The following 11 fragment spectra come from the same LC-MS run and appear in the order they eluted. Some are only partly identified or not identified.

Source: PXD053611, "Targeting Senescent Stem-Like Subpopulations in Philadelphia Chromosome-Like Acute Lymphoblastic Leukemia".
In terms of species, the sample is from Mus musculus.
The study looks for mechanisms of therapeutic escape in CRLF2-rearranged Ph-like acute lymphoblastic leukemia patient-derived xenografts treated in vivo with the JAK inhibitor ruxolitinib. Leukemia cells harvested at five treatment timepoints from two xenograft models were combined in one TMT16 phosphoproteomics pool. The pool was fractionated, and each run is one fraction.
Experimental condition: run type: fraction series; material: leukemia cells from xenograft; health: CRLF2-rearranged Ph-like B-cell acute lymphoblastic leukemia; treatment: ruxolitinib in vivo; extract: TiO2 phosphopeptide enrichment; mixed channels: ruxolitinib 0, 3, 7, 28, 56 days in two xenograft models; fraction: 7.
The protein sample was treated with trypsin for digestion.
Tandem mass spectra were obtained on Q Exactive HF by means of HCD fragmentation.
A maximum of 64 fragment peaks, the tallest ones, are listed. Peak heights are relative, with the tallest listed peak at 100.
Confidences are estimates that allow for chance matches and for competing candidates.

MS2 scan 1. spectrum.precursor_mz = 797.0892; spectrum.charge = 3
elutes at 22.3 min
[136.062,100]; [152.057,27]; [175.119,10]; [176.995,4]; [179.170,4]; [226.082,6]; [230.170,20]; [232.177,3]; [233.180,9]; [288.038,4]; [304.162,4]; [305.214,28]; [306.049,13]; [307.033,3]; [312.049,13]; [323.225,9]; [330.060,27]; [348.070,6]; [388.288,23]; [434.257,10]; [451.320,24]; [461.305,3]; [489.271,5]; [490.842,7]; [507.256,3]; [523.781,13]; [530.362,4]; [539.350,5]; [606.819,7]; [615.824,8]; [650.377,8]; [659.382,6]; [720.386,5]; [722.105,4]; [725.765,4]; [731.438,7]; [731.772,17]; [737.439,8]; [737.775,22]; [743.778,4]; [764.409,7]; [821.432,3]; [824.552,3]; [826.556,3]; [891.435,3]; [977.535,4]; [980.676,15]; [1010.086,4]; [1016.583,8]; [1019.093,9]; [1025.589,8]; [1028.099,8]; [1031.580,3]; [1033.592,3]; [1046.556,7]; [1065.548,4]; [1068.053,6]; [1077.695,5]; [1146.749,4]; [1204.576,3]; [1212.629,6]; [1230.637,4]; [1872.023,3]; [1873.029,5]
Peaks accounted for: none made
Call: no reliable match
Neutral mass: 2388.246 Da

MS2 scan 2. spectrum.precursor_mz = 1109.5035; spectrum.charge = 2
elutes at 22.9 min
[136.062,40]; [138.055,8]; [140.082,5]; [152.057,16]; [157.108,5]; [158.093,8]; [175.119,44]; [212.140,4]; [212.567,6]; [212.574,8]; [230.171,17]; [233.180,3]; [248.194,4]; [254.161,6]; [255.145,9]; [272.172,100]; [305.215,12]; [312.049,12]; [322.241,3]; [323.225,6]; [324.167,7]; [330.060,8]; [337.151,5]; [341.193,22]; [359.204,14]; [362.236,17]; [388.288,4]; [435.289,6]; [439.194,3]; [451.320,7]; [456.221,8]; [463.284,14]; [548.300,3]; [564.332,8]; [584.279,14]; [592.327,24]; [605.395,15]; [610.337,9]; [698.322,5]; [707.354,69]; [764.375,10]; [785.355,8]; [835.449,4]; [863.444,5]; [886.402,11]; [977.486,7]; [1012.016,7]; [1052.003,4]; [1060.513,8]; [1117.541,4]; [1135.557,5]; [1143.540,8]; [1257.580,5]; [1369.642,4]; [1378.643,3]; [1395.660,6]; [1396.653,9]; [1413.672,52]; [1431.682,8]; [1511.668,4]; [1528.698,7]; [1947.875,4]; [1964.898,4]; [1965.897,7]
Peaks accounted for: y1 +R 175.12, y2 +P 272.17, b1 +(+304.21)-G 362.24, b2 +T 463.28, b3 +E 592.33, y1-H2O 157.11, y1-NH3 158.09, y2-H2O 254.16, y2-NH3 255.15, y3-H3PO4 341.19, y4-H3PO4 456.22, y6-H3PO4 584.28, y7-H3PO4 698.32, y8-H3PO4 785.36, y9-H3PO4 886.40, y12-H3PO4 1143.54, y13-H3PO4 1257.58, y15-H3PO4 1413.67, b9-NH3 1117.54, a2 435.29, a3 564.33, whole tag 305.22
Call: (+304.21)-GTENGVNGTVTSNGADS(+79.97)PR as its M+1 isotope (70%) / anything else (30%)
Neutral mass: 2216.992 Da (M+1 peak)

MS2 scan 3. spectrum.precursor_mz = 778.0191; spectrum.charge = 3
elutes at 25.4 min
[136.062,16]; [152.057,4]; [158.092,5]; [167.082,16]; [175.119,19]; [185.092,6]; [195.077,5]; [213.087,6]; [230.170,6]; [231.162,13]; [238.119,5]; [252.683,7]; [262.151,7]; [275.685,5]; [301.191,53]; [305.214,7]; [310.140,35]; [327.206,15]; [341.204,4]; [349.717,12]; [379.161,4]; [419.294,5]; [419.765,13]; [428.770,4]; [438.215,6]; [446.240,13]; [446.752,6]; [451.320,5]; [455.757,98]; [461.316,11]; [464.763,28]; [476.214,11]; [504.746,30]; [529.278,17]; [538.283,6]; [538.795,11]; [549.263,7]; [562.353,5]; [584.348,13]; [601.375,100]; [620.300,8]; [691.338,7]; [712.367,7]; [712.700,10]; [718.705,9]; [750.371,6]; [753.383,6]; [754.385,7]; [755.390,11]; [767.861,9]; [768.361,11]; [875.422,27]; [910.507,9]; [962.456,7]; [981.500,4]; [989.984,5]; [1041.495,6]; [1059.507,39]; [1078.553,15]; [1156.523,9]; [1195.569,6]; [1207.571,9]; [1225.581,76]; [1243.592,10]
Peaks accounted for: none made
Call: unknown
Neutral mass: 2331.035 Da

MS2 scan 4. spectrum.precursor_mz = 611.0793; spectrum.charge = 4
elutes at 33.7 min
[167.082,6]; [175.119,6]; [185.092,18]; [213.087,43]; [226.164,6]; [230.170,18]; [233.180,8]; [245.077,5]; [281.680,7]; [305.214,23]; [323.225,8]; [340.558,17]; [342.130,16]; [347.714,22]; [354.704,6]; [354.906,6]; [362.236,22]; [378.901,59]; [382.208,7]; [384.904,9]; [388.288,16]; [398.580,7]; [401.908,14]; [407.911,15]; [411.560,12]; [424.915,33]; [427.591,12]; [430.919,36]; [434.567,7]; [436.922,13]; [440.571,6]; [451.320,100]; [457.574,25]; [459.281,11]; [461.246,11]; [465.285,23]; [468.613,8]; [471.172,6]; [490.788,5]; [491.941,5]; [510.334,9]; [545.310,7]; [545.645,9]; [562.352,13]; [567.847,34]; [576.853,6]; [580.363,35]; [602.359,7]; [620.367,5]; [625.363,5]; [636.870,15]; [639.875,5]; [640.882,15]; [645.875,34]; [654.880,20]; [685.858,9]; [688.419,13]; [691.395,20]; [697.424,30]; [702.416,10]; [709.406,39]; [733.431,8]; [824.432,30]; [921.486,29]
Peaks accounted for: y1 +K(+304.21) 451.32, y1²⁺ 226.16, y2 +E 580.36, y3 +E 709.41, y4 +D 824.43, y5 +P 921.49, y5²⁺ 461.25, b5³⁺ 411.56, b6³⁺ +S 440.57, y2-H2O 562.35, y2-H2O²⁺ 281.68, y3-H2O 691.40, b4-H3PO4²⁺ 510.33, b5-H3PO4²⁺ 567.85, b7-H3PO4²⁺ 654.88, internal PDE 342.13, internal PDEE 471.17, whole tag 305.21
Call: (+304.21)-RK(+304.21)GS(+79.97)DSSIPDEEK(+304.21) as its M+1 isotope (55%) / (+304.21)-RK(+304.21)GSDSS(+79.97)IPDEEK(+304.21) as its M+1 isotope (35%)
These differ only in where the modification sits.
Neutral mass: 2440.288 Da (M+1 peak)

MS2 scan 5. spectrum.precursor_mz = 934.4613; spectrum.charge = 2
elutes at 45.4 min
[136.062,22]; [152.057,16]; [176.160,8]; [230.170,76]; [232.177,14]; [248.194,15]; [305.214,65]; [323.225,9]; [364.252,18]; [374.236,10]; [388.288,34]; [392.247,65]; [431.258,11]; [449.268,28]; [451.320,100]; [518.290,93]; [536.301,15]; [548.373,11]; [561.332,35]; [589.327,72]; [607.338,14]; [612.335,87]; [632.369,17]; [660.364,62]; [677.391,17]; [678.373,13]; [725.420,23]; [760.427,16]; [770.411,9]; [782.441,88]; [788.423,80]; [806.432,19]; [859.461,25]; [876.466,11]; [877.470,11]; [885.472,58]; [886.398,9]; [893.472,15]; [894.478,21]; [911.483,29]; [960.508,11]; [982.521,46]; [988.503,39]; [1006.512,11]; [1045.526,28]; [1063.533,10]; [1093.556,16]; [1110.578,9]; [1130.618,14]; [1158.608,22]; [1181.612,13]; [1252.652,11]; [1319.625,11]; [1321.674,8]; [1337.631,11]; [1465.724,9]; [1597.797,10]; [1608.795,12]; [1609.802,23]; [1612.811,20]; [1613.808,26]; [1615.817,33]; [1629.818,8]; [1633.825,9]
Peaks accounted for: y1 +K(+304.21) 451.32, b1 +(+304.21)-S 392.25, b2 +G 449.27, b5 +HSP 770.41, b2-H2O 431.26, a1 364.25, whole tag 305.21
Call: (+304.21)-SGHSPAS(+79.97)ART(+79.97)K(+304.21) as its M+1 isotope (55%) / (+304.21)-SGSHPAS(+79.97)ART(+79.97)K(+304.21) as its M+1 isotope (15%) / anything else (30%)
Two adjacent residues could be the other way round.
Neutral mass: 1866.908 Da (M+1 peak)

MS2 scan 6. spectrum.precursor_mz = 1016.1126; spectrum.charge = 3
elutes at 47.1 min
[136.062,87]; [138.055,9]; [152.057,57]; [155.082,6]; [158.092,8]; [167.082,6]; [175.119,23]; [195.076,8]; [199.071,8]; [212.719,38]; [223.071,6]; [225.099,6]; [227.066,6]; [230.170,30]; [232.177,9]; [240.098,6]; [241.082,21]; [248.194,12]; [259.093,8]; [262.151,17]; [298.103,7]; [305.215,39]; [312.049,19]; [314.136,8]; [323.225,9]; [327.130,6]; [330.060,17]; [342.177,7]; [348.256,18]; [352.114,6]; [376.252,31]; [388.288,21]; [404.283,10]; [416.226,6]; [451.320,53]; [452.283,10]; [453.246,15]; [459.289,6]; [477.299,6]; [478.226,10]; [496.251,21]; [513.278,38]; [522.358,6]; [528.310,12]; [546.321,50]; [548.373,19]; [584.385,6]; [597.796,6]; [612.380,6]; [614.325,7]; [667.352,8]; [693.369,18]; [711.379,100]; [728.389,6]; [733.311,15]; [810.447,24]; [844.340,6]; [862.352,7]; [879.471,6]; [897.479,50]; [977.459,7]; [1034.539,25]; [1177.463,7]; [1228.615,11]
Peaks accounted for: y1 +R 175.12, y2 +S 262.15, y4 +GP 416.23, y5 +P 513.28, y6 +T 614.33, y7 +P 711.38, y8 +V 810.45, y9 +S 897.48, y10 +H 1034.54, y12 +GH 1228.62, b1 +(+304.21)-A 376.25, b2 +T 477.30, y1-NH3 158.09, y3-NH3 342.18, y5-NH3 496.25, y7-H2O 693.37, y9-H2O 879.47, b2-H2O 459.29, b3-H3PO4 546.32, a1 348.26, internal PG 155.08, internal HS 225.10, whole tag 305.22
Call: (+304.21)-ATS(+79.97)PSSS(+79.97)VSGDFDDGHHSVPTPGPSR as its M+1 isotope (25%) / (+304.21)-ATS(+79.97)PSS(+79.97)SVSGDFDDGHHSVPTPGPSR as its M+1 isotope (25%) / (+304.21)-ATS(+79.97)PS(+79.97)SSVSGDFDDGHHSVPTPGPSR as its M+1 isotope (20%) / (+304.21)-ATS(+79.97)PSSSVS(+79.97)GDFDDGHHSVPTPGPSR as its M+1 isotope (15%) / anything else (15%)
These differ only in where the modification sits.
Neutral mass: 3045.316 Da (M+1 peak)

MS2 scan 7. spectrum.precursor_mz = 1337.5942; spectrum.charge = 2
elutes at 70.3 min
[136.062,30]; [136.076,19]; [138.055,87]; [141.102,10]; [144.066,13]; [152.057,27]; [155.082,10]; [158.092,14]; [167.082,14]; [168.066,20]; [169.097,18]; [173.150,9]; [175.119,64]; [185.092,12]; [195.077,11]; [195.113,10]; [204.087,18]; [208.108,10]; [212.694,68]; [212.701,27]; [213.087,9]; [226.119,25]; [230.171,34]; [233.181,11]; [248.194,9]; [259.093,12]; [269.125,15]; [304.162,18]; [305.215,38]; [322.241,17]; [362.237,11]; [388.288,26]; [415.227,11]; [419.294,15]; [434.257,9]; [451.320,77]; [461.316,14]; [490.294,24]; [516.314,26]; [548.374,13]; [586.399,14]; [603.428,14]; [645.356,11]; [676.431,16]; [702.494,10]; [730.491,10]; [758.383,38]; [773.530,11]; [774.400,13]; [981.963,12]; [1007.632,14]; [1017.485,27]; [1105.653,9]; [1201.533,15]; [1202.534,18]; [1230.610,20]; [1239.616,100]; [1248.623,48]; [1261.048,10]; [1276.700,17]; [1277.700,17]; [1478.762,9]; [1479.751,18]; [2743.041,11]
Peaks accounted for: y1 +R 175.12, y2 +E 304.16, y4 +LV 516.31, y5 +E 645.36, y6 +E 774.40, y8 +NE 1017.49, b1 +(+304.21)-R 461.32, b4 +GLV 730.49, y1-NH3 158.09, y10-H3PO4 1201.53, b10-H3PO4 1276.70, a3 603.43, a4 702.49, Y immonium 136.08, whole tag 305.22, y10-H3PO4 iso1 1202.53, b10-H3PO4 iso1 1277.70
Call: (+304.21)-RGLVAAYS(+79.97)GDS(+79.97)DNEEELVER as its M+1 isotope (90%)
Neutral mass: 2673.174 Da (M+1 peak)

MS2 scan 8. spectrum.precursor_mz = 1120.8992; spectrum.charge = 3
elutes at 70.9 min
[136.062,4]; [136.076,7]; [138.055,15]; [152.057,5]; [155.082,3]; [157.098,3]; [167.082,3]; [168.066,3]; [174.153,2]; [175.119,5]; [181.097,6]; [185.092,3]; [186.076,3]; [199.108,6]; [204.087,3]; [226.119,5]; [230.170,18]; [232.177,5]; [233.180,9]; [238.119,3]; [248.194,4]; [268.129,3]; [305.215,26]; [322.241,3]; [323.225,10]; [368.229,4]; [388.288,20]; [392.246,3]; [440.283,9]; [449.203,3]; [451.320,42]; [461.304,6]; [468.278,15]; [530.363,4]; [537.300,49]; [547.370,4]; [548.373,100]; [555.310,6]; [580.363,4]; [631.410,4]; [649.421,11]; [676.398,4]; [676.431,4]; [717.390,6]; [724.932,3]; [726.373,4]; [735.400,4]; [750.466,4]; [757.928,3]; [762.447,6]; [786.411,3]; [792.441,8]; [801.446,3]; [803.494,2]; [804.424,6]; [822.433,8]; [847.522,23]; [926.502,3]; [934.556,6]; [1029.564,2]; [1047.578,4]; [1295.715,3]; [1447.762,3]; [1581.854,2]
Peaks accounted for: y1 +K(+304.21) 451.32, y2 +P 548.37, y3 +T 649.42, y4 +T 750.47, y5 +P 847.52, y6 +S 934.56, y9 +PTY 1295.72, b1 +(+304.21)-Y 468.28, b2 +S 555.31, y2-H2O 530.36, y3-H2O 631.41, b2-H2O 537.30, b4-H2O 735.40, b5-H3PO4 822.43, b7-H3PO4²⁺ 676.40, b8-H3PO4²⁺ 757.93, b9-H3PO4²⁺ 801.45, a1 440.28, internal SP-CO 157.10, internal SP-H2O 167.08, internal PT-H2O 181.10, internal SP 185.09, internal PT 199.11, internal YSPT 449.20, Y immonium 136.08, whole tag 305.22
Call: (+304.21)-YSPTS(+79.97)PK(+304.21)YSPTS(+79.97)PTYSPTTPK(+304.21) as its M+1 isotope (55%) / (+304.21)-YS(+79.97)PTSPK(+304.21)YSPTS(+79.97)PTYSPTTPK(+304.21) as its M+1 isotope (15%) / (+304.21)-YSPT(+79.97)SPK(+304.21)YSPTS(+79.97)PTYSPTTPK(+304.21) as its M+1 isotope (15%) / anything else (15%)
These differ only in where the modification sits.
Neutral mass: 3359.676 Da (M+1 peak)

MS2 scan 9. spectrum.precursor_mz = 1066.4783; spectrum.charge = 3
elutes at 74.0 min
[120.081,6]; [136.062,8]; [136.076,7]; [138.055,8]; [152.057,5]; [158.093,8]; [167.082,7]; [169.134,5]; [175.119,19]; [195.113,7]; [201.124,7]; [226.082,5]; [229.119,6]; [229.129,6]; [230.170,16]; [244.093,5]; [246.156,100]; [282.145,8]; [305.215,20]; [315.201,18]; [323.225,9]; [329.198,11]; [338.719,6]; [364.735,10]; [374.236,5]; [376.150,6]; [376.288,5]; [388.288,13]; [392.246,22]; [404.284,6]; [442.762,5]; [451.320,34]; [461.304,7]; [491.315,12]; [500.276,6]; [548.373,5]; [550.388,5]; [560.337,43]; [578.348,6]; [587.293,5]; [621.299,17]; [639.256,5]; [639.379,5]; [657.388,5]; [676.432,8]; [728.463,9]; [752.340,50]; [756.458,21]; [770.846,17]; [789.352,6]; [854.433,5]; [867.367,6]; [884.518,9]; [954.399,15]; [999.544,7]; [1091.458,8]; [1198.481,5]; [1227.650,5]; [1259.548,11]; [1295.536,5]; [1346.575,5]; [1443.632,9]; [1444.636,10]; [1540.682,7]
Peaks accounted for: y1 +R 175.12, y2 +A 246.16, y5 +PYD 621.30, y6 +M 752.34, y7 +D 867.37, y8 +S 954.40, y9 +H 1091.46, y11 +PA 1259.55, y12 +S 1346.58, y13 +P 1443.63, y14 +P 1540.68, y14²⁺ 770.85, b1 +(+304.21)-S 392.25, b2 +V 491.32, b5 +S(+79.97)PV 854.43, y1-NH3 158.09, y2-NH3 229.13, b3-H3PO4 560.34, b4-H3PO4 657.39, b5-H3PO4 756.46, b6-H3PO4 884.52, b7-H3PO4 999.54, b9-H3PO4 1227.65, internal PP 195.11, internal DL-CO 201.12, internal DL 229.12, internal QD 244.09, internal PPS 282.15, internal PYD 376.15, internal PPSPAH 587.29, internal PAHSDM 639.26, Y immonium 136.08, whole tag 305.22, y13 iso1 1444.64
Call: (+304.21)-SVS(+79.97)PVQDLDDDTPPSPAHSDMPYDAR as its M+1 isotope (99%)
Neutral mass: 3196.413 Da (M+1 peak)

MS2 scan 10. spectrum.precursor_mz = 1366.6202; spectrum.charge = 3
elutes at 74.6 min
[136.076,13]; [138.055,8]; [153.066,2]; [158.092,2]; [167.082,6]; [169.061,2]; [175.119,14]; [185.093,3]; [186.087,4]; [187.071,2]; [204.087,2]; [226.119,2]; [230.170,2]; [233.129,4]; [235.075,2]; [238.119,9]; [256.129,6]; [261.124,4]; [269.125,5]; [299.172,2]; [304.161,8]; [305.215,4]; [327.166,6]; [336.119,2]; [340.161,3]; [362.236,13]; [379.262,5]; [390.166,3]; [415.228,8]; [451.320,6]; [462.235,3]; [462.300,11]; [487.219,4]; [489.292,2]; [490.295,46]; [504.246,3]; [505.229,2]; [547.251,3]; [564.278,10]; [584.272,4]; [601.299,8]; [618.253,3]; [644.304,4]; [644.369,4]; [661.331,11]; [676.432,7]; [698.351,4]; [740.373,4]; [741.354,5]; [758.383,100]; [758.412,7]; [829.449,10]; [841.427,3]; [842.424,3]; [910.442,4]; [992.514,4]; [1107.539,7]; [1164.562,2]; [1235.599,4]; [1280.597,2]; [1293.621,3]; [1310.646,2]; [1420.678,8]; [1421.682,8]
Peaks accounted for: y1 +R 175.12, y2 +E 304.16, y4 +PY 564.28, y5 +P 661.33, y6 +P 758.38, b1 +(+304.21)-G 362.24, b2 +Q 490.30, b4 +PG 644.37, y1-NH3 158.09, y4-NH3 547.25, y5-NH3 644.30, y6-H2O 740.37, y6-NH3 741.35, y7-H3PO4 841.43, a2 462.30, internal PS-H2O 167.08, internal PS 185.09, internal GQ 186.09, internal QP 226.12, internal PY-CO 233.13, internal SM(+15.99) 235.08, internal PSA-H2O 238.12, internal PSA 256.13, internal PY 261.12, internal GAVA 299.17, internal PSAA 327.17, internal YDG 336.12, internal PYE 390.17, internal PPYE 487.22, internal PPPYE 584.27, Y immonium 136.08, whole tag 305.22, y7-H3PO4 iso1 842.42
Call: (+304.21)-GQPGSAYDGTGQPSAAYLSM(+15.99)SQGAVANANST(+79.97)PPPYER (50%) / (+304.21)-GQPGSAYDGTGQPSAAYLSM(+15.99)SQGAVANANS(+79.97)TPPPYER (10%) / (+304.21)-GQPGSAY(+79.97)DGTGQPSAAYLSM(+15.99)SQGAVANANSTPPPYER (10%) / anything else (30%)
These differ only in where the modification sits.
Neutral mass: 4096.839 Da

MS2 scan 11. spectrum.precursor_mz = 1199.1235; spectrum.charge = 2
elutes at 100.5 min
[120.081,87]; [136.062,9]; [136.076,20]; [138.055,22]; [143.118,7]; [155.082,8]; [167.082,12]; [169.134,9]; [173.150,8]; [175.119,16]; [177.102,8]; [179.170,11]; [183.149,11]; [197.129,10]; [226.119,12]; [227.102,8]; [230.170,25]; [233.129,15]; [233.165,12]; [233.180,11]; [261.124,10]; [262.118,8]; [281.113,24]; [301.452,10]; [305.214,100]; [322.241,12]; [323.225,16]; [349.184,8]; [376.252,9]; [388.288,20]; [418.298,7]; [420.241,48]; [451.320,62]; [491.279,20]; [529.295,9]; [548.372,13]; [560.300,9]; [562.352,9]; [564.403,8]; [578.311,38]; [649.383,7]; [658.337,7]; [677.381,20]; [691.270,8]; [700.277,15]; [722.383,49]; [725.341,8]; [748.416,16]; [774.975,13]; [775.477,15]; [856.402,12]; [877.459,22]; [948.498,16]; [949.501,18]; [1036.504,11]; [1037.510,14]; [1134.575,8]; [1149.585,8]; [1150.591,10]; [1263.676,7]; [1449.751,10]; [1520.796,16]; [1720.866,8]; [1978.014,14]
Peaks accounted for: y1 +R 175.12, y3 +SS 349.18, y6 +PYL 722.38, y12 1449.75, y15 +AEA 1720.87, y18 +ASV 1978.01, b1 +(+304.21)-D 420.24, b2 +A 491.28, b3 +S 578.31, b4 +V 677.38, b5 +A 748.42, b6 +E 877.46, b7 +A 948.50, b8 +W 1134.58, b3-H2O 560.30, a4 649.38, Y immonium 136.08, whole tag 305.21, b7 iso1 949.50
Call: (+304.21)-DASVAEAWLLGQ(+0.98)EPYLSSR (45%) / anything else (55%)
Neutral mass: 2396.232 Da